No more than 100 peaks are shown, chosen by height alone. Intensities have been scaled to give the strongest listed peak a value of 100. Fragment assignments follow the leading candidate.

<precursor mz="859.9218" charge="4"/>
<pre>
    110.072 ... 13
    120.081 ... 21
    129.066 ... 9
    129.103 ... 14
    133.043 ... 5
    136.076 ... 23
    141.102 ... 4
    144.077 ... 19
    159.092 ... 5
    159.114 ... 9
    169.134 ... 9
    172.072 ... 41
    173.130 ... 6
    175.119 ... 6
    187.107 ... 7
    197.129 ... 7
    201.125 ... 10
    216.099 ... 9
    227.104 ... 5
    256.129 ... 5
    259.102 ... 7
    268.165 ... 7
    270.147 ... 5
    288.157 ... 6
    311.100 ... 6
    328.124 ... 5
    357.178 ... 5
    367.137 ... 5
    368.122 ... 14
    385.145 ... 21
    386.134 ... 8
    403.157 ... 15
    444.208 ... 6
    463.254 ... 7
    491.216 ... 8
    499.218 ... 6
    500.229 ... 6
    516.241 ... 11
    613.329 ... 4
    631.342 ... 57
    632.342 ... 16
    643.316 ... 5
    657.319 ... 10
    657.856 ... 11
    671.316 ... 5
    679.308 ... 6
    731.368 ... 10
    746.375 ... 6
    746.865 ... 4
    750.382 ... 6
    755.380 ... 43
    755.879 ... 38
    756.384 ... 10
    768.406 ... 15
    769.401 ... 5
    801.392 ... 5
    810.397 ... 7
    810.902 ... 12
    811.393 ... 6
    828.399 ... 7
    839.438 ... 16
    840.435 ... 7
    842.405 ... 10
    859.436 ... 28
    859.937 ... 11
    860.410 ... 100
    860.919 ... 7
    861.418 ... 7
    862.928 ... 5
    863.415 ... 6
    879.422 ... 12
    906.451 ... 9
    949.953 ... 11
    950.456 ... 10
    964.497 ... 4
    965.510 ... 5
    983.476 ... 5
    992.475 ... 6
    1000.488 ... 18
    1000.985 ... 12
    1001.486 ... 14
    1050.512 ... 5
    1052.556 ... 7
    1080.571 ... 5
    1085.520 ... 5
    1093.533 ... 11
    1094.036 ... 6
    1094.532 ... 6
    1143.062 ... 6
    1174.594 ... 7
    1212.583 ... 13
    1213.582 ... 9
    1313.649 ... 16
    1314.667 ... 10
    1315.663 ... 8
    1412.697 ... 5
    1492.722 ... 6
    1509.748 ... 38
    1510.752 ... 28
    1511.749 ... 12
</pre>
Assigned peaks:
m/z 110.07: Imm-H
m/z 129.10: y1-H2O
m/z 133.04: Imm-C(cam)
m/z 136.08: Imm-Y
m/z 144.08: a1
m/z 159.11: internal SV-CO
m/z 169.13: internal PV-CO
m/z 172.07: b1
m/z 173.13: internal SL-CO
m/z 187.11: internal SV
m/z 197.13: internal PV
m/z 201.13: internal SL
m/z 216.10: internal SQ
m/z 259.10: b2
m/z 270.15: internal PAT
m/z 288.16: internal SLS
m/z 328.12: b3-H2O
m/z 385.15: b4-H2O
m/z 386.13: b4-NH3
m/z 403.16: b4
m/z 463.25: y4
m/z 499.22: b5-NH3
m/z 516.24: b5
m/z 613.33: y6-H2O
m/z 631.34: y6
m/z 632.34: y6 13C
m/z 657.32: y12(2+)
m/z 671.32: internal PVTC[+57.0215]NV
m/z 679.31: b6
m/z 746.38: y14-H2O(2+)
m/z 746.87: y14-NH3(2+)
m/z 750.38: y7-H2O
m/z 755.38: y14(2+)
m/z 755.88: y14(2+) 13C
m/z 756.38: y14(2+) 13C2
m/z 768.41: y7
m/z 810.40: y15-H2O(2+)
m/z 810.90: y15-NH3(2+)
m/z 839.44: y8
m/z 840.44: y8 13C
m/z 862.93: y16(2+)
m/z 879.42: b8
m/z 906.45: y17(2+)
m/z 949.95: y18(2+)
m/z 950.46: y18(2+) 13C
m/z 1000.49: y19(2+)
m/z 1000.99: y19(2+) 13C
m/z 1001.49: y19(2+) 13C2
m/z 1052.56: y10
m/z 1093.53: y21(2+)
m/z 1094.04: y21(2+) 13C
m/z 1094.53: y21(2+) 13C2
m/z 1143.06: y22(2+)
m/z 1212.58: y11
m/z 1213.58: y11 13C
m/z 1313.65: y12
m/z 1412.70: y13
m/z 1492.72: y14-NH3
m/z 1509.75: y14
m/z 1510.75: y14 13C
m/z 1511.75: y14 13C2
Peptide: [+43.0058]-QSSGLYSLSSVVSVTSSSQPVTC[+57.0215]NVAHPATNTK (prob. 90%)
Mods: carbamylation on the N-terminus and carbamidomethylation on C23 | Formula: C143H234N42O54S | Calculated mass: 3435.6576 Da | Mass error: +0.1 ppm | Cleavages seen: 21 of 32 | Observed mass: 3435.658 Da | Order not shown by the fragments: S3-G4, S7-L8, S9-V11, S13-V14, S18-Q19, N24-V25, P28-A29, T30-K33

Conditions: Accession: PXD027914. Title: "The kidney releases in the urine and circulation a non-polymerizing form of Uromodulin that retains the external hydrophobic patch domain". Sample species: Homo sapiens. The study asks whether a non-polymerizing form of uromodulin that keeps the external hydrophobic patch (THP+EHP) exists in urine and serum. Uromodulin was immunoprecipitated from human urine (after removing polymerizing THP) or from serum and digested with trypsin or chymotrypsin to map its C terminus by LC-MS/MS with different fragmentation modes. Sample conditions: material: urine; method: Orbitrap Exploris 480, FAIMS 3 compensation voltages, 180 min gradient. Enzyme: trypsin. Fragmentation by HCD.